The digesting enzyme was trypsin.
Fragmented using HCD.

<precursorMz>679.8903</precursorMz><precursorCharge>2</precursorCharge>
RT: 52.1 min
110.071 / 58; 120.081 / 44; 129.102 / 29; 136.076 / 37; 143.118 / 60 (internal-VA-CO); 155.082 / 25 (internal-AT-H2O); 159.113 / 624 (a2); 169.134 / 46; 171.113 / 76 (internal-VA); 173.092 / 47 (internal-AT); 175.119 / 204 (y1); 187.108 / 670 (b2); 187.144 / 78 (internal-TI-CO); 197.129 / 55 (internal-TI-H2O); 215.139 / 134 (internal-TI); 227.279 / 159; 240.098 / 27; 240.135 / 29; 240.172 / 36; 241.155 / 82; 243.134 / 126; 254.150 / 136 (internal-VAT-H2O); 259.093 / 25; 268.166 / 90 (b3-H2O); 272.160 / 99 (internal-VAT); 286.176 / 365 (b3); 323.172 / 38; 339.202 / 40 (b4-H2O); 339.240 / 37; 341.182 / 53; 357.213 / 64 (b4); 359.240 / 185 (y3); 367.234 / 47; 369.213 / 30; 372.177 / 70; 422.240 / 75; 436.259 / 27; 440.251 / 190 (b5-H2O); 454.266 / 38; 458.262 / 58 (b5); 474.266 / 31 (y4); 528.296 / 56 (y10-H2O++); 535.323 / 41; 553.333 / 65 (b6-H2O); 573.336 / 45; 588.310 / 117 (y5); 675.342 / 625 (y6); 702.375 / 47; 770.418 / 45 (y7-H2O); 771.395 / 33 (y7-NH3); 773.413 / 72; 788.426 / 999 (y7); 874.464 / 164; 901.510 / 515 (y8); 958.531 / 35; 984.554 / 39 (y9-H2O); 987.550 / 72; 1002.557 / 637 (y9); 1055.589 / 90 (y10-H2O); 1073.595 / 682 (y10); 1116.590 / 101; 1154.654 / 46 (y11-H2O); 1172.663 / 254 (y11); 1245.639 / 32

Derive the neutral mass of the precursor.
1357.766 Da, which is the difference m/z − 1.00728 multiplied by 2.

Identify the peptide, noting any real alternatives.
{"SVVATILSNDALR": "high"}

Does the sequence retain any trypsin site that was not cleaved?
No missed cleavages.